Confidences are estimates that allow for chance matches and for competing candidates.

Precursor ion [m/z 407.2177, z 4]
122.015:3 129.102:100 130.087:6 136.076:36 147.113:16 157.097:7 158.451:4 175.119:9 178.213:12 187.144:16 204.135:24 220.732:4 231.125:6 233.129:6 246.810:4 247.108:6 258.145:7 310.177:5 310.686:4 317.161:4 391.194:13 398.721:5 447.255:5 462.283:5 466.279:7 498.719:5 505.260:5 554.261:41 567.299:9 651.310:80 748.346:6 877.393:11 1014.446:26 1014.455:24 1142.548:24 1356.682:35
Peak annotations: 147.113 is y1 +K; 204.135 is y2 +G; 447.255 is y4 +KD; 317.161 is y6 2+ +AD; 748.346 is y7 +D; 877.393 is y8 +E; 1014.446 is y9 +H; 1142.548 is y10 +K; 1356.682 is y12 +TI; 129.102 is y1-H2O; 130.087 is y1-NH3; 498.719 is y9-H2O 2+; 258.145 is int. GVT
Sequence: IGVTIKHEDADKDGK
Probability: 0.99
PTMs: none; Chemical formula: C69H116N20O25; Monoisotopic mass: 1624.8420 Da; Precursor error: -0.2 ppm; Intensity explained: 47%; Precursor neutral mass: 1624.842 Da

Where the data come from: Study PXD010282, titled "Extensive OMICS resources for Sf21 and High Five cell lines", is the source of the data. The study covers Spodoptera frugiperda and Trichoplusia ni. The sample: strain: High Five; material: cells; extract: tryptic peptides, high pH reversed-phase prefractionated; method: MaxQuant Andromeda peak list, HCD FTMS. The peptides come from proteins digested with trypsin. Fragment peaks have been charge-reduced to 1+ wherever their charge could be determined.